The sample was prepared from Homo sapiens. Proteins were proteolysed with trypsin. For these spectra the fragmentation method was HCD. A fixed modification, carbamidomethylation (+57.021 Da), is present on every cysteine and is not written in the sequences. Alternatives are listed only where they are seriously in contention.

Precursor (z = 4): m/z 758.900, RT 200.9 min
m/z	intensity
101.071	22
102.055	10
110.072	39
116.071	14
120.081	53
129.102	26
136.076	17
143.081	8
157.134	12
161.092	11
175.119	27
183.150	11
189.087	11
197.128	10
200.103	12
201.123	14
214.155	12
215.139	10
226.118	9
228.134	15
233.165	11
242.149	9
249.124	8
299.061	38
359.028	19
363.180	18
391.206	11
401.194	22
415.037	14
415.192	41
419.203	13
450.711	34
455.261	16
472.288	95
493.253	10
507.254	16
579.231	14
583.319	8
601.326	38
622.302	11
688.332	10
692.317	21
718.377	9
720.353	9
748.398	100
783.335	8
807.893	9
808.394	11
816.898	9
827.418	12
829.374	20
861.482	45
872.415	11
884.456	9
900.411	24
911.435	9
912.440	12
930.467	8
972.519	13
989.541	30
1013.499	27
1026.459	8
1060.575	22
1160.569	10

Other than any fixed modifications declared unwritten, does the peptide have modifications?
Yes. Modification list: cyclisation to pyroglutamate on the N-terminus.

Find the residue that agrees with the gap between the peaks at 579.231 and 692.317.
Peak-to-peak difference 113.086; matches leucine or isoleucine (L/I), residue mass 113.084.

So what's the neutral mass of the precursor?
The value is 3031.571 Da, the product of (m/z − 1.00728) and 4.

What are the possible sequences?
(pyro)-QAVHCIHAIFTNKEVQLAQIFEPLSR (high, 99%)

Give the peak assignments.
748.398: y_6, 472.288: y_4, 120.081: imm(F), 861.482: y_7, 415.192: b_7++, 110.072: imm(H), 601.326: y_5, 450.711: b_8++, 989.541: y_8, 175.119: y_1, 1013.499: b_9, 900.411: b_8, 101.071: imm(Q), 1060.575: y_9, 401.194: b_4-H2O, 692.317: b_6, 829.374: b_7, 455.261: y_4-NH3, 507.254: b_9++, 228.134: y_4-NH3++, 579.231: b_5, 201.123: internal LS, 972.519: y_8-NH3, 419.203: b_4, 214.155: internal QL-CO, 200.103: internal AQ, 872.415: a_8, 391.206: a_4, 808.394: b_14-NH3++, 622.302: b_11-H2O++, 1160.569: b_10, 102.055: imm(E), 688.332: b_12++, 807.893: b_14-H2O++, 816.898: b_14++, 242.149: internal QL, 930.467: b_16++, 249.124: internal FT, 583.319: y_5-H2O

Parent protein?
Sister chromatid cohesion protein PDS5 homolog A (PDS5A, Q29RF7), residues 738 to 763.

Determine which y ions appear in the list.
y1, y4, y5, y6, y7, y8 and y9.

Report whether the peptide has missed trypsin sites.
Cleavage was missed after K13, for a total of 1.